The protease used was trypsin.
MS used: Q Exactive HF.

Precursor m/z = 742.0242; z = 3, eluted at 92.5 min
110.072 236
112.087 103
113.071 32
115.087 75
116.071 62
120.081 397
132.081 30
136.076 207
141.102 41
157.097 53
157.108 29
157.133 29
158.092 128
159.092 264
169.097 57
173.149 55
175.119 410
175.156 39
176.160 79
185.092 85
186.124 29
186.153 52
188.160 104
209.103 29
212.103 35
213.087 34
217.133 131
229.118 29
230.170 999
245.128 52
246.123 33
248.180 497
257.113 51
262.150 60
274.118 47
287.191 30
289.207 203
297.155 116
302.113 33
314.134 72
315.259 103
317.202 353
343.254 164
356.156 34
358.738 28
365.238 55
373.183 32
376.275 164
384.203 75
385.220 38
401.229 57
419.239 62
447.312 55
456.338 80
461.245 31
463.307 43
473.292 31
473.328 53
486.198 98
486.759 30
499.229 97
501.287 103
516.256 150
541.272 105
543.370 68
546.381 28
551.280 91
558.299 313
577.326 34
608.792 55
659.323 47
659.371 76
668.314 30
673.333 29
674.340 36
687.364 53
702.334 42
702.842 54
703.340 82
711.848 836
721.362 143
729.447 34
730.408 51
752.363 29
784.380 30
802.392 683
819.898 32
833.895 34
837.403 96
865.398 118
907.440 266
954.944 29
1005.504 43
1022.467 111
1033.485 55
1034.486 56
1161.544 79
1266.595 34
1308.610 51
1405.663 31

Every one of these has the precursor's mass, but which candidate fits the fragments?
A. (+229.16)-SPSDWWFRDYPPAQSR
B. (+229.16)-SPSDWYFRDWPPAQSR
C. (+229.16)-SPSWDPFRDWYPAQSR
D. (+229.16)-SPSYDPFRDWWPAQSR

C.

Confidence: confident, 99%
Ions assigned:
y1 175.119
y2 262.150
y4 461.245
y5 558.299
y6 721.362
y7 907.440
y8 1022.467
y11^2 711.848
b1 317.202
b3 501.287
b4 687.364
b5 802.392
b9^2 659.323
b10^2 752.363
b11^2 833.895
y1-H2O 157.108
y1-NH3 158.092
y3-NH3 373.183
y5-NH3 541.272
y9-NH3 1161.544
y10-NH3 1308.610
y11-NH3 1405.663
y11-H2O^2 702.842
b5-H2O 784.380
a1 289.207
a3 473.292
a4 659.371
internal-PA-CO 141.102
internal-PS-CO 157.097
internal-PA 169.097
internal-PS 185.092
internal-DP 213.087
internal-PF-CO 217.133
internal-PF 245.128
internal-SW-CO 246.123
internal-SW 274.118
internal-PAQ 297.155
internal-WD 302.113
internal-PFR 401.229
internal-PSWD 486.198
internal-DPFR 516.256
internal-PFRDW 702.334
internal-PFRDWY 865.398
imm(R-NH3) 112.087
imm(F) 120.081
imm(Y) 136.076
imm(W) 159.092
tag ion 230.170
y11-H2O^2 iso1 703.340